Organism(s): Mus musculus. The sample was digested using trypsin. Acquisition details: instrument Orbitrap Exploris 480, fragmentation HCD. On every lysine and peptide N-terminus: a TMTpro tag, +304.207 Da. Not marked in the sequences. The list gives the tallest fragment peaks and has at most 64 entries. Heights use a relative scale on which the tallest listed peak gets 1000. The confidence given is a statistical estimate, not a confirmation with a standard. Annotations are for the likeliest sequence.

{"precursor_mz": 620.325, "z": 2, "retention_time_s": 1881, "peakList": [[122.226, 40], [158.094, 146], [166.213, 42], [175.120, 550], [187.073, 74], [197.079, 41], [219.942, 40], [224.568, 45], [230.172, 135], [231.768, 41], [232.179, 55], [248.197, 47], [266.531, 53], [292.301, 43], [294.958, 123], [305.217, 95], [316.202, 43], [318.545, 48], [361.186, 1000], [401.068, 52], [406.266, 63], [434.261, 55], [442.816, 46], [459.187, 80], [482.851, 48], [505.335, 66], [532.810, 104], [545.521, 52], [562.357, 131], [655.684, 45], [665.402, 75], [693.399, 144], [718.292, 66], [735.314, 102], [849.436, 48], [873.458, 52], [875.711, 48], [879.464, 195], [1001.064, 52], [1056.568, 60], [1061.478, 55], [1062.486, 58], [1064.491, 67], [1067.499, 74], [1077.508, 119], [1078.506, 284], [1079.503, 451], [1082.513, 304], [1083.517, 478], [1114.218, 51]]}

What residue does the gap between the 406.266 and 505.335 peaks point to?
Spacing 99.069 -> valine (V), residue mass 99.068.

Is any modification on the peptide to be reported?
None to report.

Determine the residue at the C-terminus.
Arginine, written R.

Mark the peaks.
y(1) +R 175.120; y(3) +GE 361.186; y(7) 735.314; b(1) +T 406.266; b(2) +V 505.335; b(3) +G 562.357; b(4) +M 693.399; b(6) +AD 879.464; y(1)-NH3 158.094; y(4)-NH3 459.187; y(7)-NH3 718.292; a(4) 665.402; internal AD 187.073; intact tag 305.217

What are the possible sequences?
TVGMADGER, high

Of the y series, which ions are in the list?
y1, y3 and y7.

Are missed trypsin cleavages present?
None present.

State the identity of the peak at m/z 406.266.
The signal at m/z 406.266 corresponds to b(1), namely the first residue (T), charge 1+.